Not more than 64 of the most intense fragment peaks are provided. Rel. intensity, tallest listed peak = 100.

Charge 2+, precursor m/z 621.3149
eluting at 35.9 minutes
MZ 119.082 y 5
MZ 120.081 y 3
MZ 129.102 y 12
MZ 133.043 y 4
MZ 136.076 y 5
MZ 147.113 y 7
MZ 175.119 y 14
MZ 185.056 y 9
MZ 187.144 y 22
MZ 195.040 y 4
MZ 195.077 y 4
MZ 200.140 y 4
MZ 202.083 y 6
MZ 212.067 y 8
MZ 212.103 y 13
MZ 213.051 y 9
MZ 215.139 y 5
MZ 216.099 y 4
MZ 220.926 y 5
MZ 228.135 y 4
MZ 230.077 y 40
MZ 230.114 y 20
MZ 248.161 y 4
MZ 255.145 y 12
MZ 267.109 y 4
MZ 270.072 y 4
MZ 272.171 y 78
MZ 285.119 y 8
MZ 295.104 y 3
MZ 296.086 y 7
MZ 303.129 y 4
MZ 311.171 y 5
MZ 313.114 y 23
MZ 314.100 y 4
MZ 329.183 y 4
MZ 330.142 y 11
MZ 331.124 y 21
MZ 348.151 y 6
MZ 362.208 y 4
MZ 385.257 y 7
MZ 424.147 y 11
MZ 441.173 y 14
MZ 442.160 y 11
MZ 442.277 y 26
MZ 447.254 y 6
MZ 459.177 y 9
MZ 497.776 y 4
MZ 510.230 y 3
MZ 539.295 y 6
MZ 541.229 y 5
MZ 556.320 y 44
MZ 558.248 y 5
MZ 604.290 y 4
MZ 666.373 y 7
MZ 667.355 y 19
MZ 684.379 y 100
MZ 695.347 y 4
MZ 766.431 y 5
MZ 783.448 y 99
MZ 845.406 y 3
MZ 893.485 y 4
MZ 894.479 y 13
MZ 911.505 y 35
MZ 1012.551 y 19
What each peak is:
y1 +R: 175.119
y2 +P: 272.171
y3 +L: 385.257
y4 +G: 442.277
y5 +N: 556.320
y6 +Q: 684.379
y7 +V: 783.448
y8 +Q: 911.505
y9 +T: 1012.551
b2 +DN: 230.077
b3 +T: 331.124
b5 +QV: 558.248
y2-NH3: 255.145
y5-NH3: 539.295
y6-NH3: 667.355
y8-NH3: 894.479
y9-H2O++: 497.776
b2-H2O: 212.067
b2-NH3: 213.051
b3-H2O: 313.114
b3-NH3: 314.100
b4-H2O: 441.173
b4-NH3: 442.160
b5-NH3: 541.229
a2: 202.083
a3: 303.129
internal QV-CO: 200.140
internal TQ-H2O: 212.103
internal NT: 216.099
internal QV: 228.135
internal TQ: 230.114
internal TQV-H2O: 311.171
internal TQV: 329.183
Sequence: DNTQVQNGLPR
Probability correct: 99%
Chemical formula: C50H84N18O19
Theoretical neutral mass: 1240.6160 Da
Precursor error: -0.6 ppm
Matched intensity: 78%
Backbone bonds with an ion: 9 of 10
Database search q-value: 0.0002
Source protein: Apolipophorin (GEV33_014302, A0A8J6LD42)
Position in protein: 265-275
Taxon: Tenebrio molitor
Precursor neutral mass: 1240.615 Da

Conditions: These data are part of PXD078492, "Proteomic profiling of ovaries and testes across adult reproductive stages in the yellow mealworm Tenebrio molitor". Organism(s): Tenebrio molitor. Sample conditions: material: ovary; time: 1 days post-eclosion. Enzyme used for proteolysis: trypsin. Acquisition: HCD on Q Exactive HF.